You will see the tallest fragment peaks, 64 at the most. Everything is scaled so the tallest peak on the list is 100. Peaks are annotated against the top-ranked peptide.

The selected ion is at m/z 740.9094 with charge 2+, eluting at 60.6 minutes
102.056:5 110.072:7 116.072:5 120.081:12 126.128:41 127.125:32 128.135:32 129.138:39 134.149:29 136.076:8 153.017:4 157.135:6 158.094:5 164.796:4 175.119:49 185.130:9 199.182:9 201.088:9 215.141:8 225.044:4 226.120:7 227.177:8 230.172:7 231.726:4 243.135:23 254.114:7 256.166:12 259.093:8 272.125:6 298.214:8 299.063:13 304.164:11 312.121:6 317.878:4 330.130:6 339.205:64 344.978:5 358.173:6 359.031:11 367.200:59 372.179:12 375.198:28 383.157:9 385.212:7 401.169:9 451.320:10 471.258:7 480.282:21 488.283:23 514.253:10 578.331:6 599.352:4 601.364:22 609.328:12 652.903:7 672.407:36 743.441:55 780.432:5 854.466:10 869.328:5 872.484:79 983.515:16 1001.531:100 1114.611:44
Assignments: {"y1+ +R": 175.119, "y2+ +E": 304.164, "y3+ +A": 375.198, "y4+ +L": 488.283, "y5+ +L": 601.364, "y6+ +A": 672.407, "y7+ +A": 743.441, "y8+ +E": 872.484, "y9+ +E": 1001.531, "y10+ +L": 1114.611, "b3+ +Q[Ammonia-loss]AA": 254.114, "b4+ +L": 367.200, "b5+ +L": 480.282, "b6+ +E": 609.328, "y1-NH3+": 158.094, "y3-NH3+": 358.173, "y4-NH3+": 471.258, "y8-H2O+": 854.466, "y9-H2O+": 983.515, "a3+": 226.120, "a4+": 339.205, "int(AL-CO)": 157.135, "int(AL)": 185.130, "int(LL-CO)": 199.182, "int(EA)": 201.088, "int(LE-CO)": 215.141, "int(LL)": 227.177, "int(LE)": 243.135, "int(AAL)": 256.166, "int(EE)": 259.093, "int(EAA)": 272.125, "int(ALL)": 298.214, "int(EEA-H2O)": 312.121, "int(EEA)": 330.130, "int(LEE)": 372.179, "int(EAAL)": 385.212, "int(EEAA)": 401.169, "imm E": 102.056}
Ranking:
- Q[Ammonia-loss]AALLEEAALLAER [70%]

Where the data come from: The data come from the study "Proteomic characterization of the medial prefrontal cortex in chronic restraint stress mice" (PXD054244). Biological source: Mus musculus. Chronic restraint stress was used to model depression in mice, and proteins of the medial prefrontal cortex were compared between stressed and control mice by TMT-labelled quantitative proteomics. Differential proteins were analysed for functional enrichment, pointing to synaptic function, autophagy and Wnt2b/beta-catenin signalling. Conditions of this sample: material: medial prefrontal cortex. Proteins were proteolysed with trypsin. Acquired on Orbitrap Fusion Lumos.